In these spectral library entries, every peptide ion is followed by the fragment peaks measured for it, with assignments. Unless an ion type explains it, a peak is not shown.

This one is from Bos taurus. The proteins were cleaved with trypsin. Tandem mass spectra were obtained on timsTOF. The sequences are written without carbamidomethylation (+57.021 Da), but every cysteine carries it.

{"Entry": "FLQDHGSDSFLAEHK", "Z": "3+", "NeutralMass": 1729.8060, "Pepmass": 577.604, "peakList": [[284.17,243,"y2+"],[381.15,422,"QDH internal"],[397.14,105,"DHGS internal"],[413.21,128,"y3+"],[438.17,102,"QDHG internal"],[484.25,999,"y4+"],[579.32,118,"y5-H2O+"],[597.32,707,"y5+"],[614.28,340,"y11++"],[662.78,135,"y12-H2O++"],[726.82,335,"y13-H2O++"],[744.39,558,"y6+"],[813.43,109,"y7-H2O+"],[970.37,103,"b9-NH3+"],[987.40,410,"b9+"],[1016.47,106,"y9-NH3+"],[1090.51,432,"y10+"],[1452.64,957,"y13-H2O+"],[1470.64,383,"y13+"],[1583.73,508,"y14+"]]}
Posterior probability: 99%

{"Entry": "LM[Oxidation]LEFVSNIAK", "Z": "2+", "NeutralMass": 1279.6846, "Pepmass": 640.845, "peakList": [[218.15,62,"y2+"],[331.23,70,"y3+"],[374.21,308,"b3+"],[445.28,85,"y4+"],[448.21,108,"FVSN internal"],[532.31,403,"y5+"],[631.37,204,"y6+"],[650.31,61,"b5+"],[778.44,739,"y7+"],[889.47,65,"y8-H2O+"],[907.48,578,"y8+"],[1020.56,999,"y9+"]]}
Posterior probability: 99%

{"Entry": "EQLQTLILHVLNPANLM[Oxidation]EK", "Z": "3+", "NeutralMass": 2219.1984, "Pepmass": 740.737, "peakList": [[258.11,217,"b2+"],[353.18,163,"b3-H2O+"],[371.19,120,"b3+"],[466.72,195,"y8++"],[582.28,201,"b5-H2O+"],[586.31,170,"y5-CH4SO+"],[600.28,129,"b5+"],[633.28,100,"y5-NH3+"],[695.37,131,"b6-H2O+"],[697.88,241,"y12++"],[721.35,95,"y6+"],[722.41,104,"y13-CH4SO++"],[754.40,205,"y13++"],[810.95,215,"y14++"],[818.40,157,"y7+"],[861.48,515,"y15++"],[932.44,302,"y8+"],[1045.53,436,"y9+"],[1144.60,148,"y10+"],[1721.94,999,"y15+"],[1850.01,603,"y16+"],[1963.09,706,"y17+"]]}
Posterior probability: 99%

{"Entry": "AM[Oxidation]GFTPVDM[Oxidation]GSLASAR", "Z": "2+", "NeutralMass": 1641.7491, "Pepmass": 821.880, "peakList": [[276.10,65,"b3+"],[395.17,328,"a4+"],[423.17,81,"b4+"],[506.20,332,"b5-H2O+"],[517.30,47,"y5+"],[524.21,321,"b5+"],[604.34,73,"y6+"],[661.36,132,"y7+"],[703.85,99,"y14-H2O++"],[712.85,132,"y14++"],[720.34,49,"b7+"],[777.36,35,"y15-H2O++"],[808.40,268,"y8+"],[835.35,52,"b8+"],[859.43,101,"y9-CH4SO+"],[923.43,162,"y9+"],[958.49,37,"y10-CH4SO+"],[1022.50,36,"y10+"],[1055.55,239,"y11-CH4SO+"],[1119.54,999,"y11+"],[1156.59,79,"y12-CH4SO+"],[1220.59,251,"y12+"],[1424.69,175,"y14+"]]}
Posterior probability: 99%

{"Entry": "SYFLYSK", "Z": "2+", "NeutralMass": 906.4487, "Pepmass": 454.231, "peakList": [[223.11,354,"a2+"],[234.15,72,"y2+"],[397.21,324,"y3+"],[510.29,538,"y4+"],[639.35,86,"y5-H2O+"],[657.36,999,"y5+"],[820.42,39,"y6+"]]}
Posterior probability: 95%